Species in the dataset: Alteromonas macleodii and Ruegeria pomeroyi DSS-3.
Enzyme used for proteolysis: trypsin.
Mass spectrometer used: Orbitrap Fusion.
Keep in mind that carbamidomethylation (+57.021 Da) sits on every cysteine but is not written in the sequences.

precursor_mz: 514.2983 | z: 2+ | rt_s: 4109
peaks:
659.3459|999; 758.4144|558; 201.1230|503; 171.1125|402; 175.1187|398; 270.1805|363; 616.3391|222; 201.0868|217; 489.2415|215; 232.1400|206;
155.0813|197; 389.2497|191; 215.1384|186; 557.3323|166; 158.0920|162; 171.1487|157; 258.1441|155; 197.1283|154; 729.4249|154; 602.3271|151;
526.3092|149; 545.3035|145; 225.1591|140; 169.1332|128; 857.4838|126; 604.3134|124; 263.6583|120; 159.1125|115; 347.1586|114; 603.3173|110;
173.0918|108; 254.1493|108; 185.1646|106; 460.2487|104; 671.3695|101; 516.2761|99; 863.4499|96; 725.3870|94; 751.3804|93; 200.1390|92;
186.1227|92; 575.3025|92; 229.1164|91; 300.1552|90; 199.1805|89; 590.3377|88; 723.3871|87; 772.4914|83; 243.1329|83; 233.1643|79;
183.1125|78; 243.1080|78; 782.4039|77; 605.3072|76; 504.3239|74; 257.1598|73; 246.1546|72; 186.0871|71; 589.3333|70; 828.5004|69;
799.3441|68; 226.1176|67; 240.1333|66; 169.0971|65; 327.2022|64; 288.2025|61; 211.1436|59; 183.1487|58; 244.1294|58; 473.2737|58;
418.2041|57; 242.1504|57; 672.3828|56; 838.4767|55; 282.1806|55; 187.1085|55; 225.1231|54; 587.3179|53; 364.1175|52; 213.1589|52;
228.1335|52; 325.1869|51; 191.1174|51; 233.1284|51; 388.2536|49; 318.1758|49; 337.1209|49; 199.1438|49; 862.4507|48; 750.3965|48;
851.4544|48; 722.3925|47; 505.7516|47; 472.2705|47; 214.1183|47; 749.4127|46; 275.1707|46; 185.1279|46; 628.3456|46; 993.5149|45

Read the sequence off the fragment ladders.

From precursor m/z 514.2983 and charge 2+, the neutral mass comes to 1026.582 Da.

y ladder, starting at 19.018 for water plus a proton, read from the C-terminus:
y1 175.1187: +156.1009 = R
y3 418.2041: +243.0854 = a gap, perhaps D + Q, or E + N, or G + W
y4 489.2415: +71.0374 = A
y5 602.3271: +113.0856 = L/I
y6 659.3459: +57.0188 = G
y7 758.4144: +99.0685 = V
y8 857.4838: +99.0694 = V
Last y ion to whole peptide (MH+): 170.11 = a gap, perhaps A + V, or G + L/I

For the b series, read from the N-terminus and start from a proton (1.007):
b2 171.1125: +170.1052 = a gap, perhaps A + V, or G + L/I
b3 270.1805: +99.0680 = V

The steps fix <170.1052>VVGLA<243.0854>R, where a mass stands for residues that they leave open. Any L could be I.

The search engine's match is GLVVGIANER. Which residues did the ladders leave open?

GL weighs 170.106, for the gap of 170.1052.
NE weighs 243.086, for the gap of 243.0854.
The peptide's calculated mass is 1026.582 Da.

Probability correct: 0.99
What each peak is:
y1-NH3	158.0920
b2	171.1125
y1	175.1187
int. GIA	242.1504
b3	270.1805
y3	418.2041
y4	489.2415
y5	602.3271
y6	659.3459
y7	758.4144
y8	857.4838
Another precursor seems to contribute: GPVATVLIQK (2+), giving b2 155.0813, b3 254.1493, y2 275.1707, b4 325.1869, y3 388.2536, y7 772.4914